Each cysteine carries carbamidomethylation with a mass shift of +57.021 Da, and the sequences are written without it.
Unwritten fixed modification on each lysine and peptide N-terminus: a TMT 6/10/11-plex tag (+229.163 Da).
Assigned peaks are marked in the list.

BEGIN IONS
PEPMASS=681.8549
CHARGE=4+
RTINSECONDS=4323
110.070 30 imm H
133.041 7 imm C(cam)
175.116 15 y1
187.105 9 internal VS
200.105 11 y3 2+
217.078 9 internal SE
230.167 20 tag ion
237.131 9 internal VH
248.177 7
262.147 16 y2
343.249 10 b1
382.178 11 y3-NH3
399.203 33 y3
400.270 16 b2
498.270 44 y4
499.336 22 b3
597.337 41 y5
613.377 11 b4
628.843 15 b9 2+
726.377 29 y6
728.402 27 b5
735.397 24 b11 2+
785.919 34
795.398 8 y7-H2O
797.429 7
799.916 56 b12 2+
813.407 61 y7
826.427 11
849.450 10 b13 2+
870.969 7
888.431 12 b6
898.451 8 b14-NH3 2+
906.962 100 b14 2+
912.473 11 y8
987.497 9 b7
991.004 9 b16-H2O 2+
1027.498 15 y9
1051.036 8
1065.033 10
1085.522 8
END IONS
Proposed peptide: LGVNDCVLRVNEVDVSEVVHSR (99%)
Modifications: only the fixed ones | Monoisotopic mass: 2723.4228 Da | Precursor error: -11.8 ppm | Intensity explained: 89% | Bond coverage: 19 of 21 | Protein: Disks large homolog 3 (Dlg3, P70175) | Position in protein: 195-216

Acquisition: This sample is of Mus musculus origin. Conditions of this sample: run type: fraction series; material: striatum; mixed conditions: vehicle + L-dopa and sitagliptin + L-dopa; fraction: fraction 07. The proteins underwent trypsin digestion. MS2 spectra: HCD, acquired on Orbitrap Exploris 240.